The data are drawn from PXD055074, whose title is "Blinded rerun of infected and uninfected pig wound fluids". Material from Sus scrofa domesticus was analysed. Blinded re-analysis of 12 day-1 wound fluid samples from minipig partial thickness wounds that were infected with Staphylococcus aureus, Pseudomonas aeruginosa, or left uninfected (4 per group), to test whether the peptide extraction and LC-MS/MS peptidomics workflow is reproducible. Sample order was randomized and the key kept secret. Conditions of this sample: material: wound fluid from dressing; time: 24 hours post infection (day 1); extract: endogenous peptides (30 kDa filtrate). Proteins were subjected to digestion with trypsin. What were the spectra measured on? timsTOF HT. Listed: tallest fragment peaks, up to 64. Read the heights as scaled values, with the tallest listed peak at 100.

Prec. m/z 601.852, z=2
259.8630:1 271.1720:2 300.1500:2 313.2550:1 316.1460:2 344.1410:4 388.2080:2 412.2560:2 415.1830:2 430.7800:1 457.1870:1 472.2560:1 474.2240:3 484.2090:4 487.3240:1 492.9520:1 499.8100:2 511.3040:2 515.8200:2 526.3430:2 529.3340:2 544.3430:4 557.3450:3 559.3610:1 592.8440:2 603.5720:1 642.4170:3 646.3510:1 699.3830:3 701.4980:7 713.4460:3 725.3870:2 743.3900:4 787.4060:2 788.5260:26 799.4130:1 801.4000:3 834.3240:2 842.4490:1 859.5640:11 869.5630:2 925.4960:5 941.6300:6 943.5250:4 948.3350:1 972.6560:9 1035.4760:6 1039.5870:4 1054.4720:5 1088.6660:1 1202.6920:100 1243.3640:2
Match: DDLASKIVTLK
Probability correct: 0.99
Also possible: n/a
Modified residues: none | Formula: C53H95N13O18 | Monoisotopic mass: 1201.6918 Da | Backbone bonds with an ion: 8 of 10 | Peptide ends: one end was not made by the enzyme | Residues the ladder does not order: K6-I7, L10-K11
What each peak is: 316.1460 -> a3; 344.1410 -> b3; 415.1830 -> b4; 472.2560 -> b9^2; 484.2090 -> b5-H2O; 544.3430 -> y10^2; 592.8440 -> p-H2O^2; 701.4980 -> y6; 725.3870 -> b7-H2O; 743.3900 -> b7; 788.5260 -> y7; 842.4490 -> b8; 859.5640 -> y8; 925.4960 -> b9-H2O; 943.5250 -> b9; 972.6560 -> y9; 1039.5870 -> b10-NH3